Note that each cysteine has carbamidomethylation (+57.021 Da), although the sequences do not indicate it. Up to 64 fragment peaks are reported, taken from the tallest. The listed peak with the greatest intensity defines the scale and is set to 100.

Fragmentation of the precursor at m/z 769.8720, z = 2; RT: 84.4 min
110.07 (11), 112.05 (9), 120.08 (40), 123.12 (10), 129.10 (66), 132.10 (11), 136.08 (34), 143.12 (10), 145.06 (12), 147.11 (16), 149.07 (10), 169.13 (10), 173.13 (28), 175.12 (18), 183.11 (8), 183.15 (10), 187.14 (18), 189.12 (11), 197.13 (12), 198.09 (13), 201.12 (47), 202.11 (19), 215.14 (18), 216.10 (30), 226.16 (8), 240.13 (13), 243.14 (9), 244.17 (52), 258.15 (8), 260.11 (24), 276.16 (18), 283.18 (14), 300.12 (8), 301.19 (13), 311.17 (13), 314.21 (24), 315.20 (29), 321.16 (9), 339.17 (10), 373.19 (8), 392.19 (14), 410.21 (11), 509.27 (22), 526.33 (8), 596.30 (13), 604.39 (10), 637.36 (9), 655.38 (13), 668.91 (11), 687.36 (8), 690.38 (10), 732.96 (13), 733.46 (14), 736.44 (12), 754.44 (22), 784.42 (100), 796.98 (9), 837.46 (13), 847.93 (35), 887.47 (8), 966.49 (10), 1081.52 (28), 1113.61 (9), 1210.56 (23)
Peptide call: AGSLEDEFDFLAPK - high, 99%
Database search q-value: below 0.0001
Protein: Calreticulin (Esi_0363_0006, D7FZD0)
Location: 204-217
Protein's organism: Ectocarpus siliculosus
Order taken from the database: A1-S3, D9-L11
Explained peaks:
mz,ion
120.08,Imm-F
129.10,y_1-H2O
147.11,y_1
198.09,b_3-H2O
216.10,b_3
226.16,y_2-H2O
240.13,internal-GSL-H2O
244.17,y_2
258.15,internal-GSL
311.17,b_4-H2O
315.20,y_3
690.38,y_6
837.46,y_7
966.49,y_8
1081.52,y_9
1210.56,y_10
Probable co-eluting peptide: TVLLGGGGVPPGSAVSGL, charge 2, m/z 769.43; its peaks: y_1 132.10, y_2 189.12, b_2 201.12, y_3 276.16, b_3 314.21, b_8 655.38, b_9 754.44, y_9 784.42

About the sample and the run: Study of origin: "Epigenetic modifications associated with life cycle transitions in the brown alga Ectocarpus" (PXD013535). The sample was obtained from Ectocarpus siliculosus. Conditions of this sample: strain: Ec32; material: histones from isolated nuclei; extract: acid-extracted histones, SDS-PAGE gel band, protease digest. Enzyme used for proteolysis: trypsin. The measurements used Q Exactive HF-X as the mass spectrometer and HCD for fragmentation.